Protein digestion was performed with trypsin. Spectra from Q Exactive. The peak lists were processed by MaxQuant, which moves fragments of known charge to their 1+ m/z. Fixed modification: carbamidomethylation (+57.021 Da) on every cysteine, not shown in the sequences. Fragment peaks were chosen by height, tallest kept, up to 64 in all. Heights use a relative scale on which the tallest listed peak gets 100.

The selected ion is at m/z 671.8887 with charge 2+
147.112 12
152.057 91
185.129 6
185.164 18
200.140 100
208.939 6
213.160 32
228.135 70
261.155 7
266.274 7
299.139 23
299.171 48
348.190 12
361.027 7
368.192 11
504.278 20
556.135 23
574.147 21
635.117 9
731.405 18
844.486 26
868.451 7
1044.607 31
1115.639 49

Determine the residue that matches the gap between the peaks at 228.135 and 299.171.
Here the gap is 71.036, a match for alanine (A) with its residue mass of 71.037.

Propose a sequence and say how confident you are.
* NLASLIVQGVSNK, 0.99

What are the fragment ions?
- 200.14: a2
- 228.14: b2
- 1115.64: y11
- 299.17: b3
- 213.16: internal IV
- 1044.61: y10
- 844.49: y8
- 504.28: y5
- 185.16: internal IV-CO
- 731.41: y7
- 348.19: y3
- 147.11: y1
- 368.19: b4-H2O
- 261.16: y2
- 185.13: internal LA

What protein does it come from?
Perilipin-1 homolog (plin-1, A8WHP8), residues 219 to 231.

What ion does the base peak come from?
Assignment for m/z 200.140: a2, i.e. the first 2 residues (NL), charge 1+, minus CO.

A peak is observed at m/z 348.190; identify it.
That peak, m/z 348.190, is y3: the last 3 residues (SNK), charge 1+.

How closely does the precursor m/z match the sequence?
The m/z calculates to 671.8881, so the error is +0.9 ppm.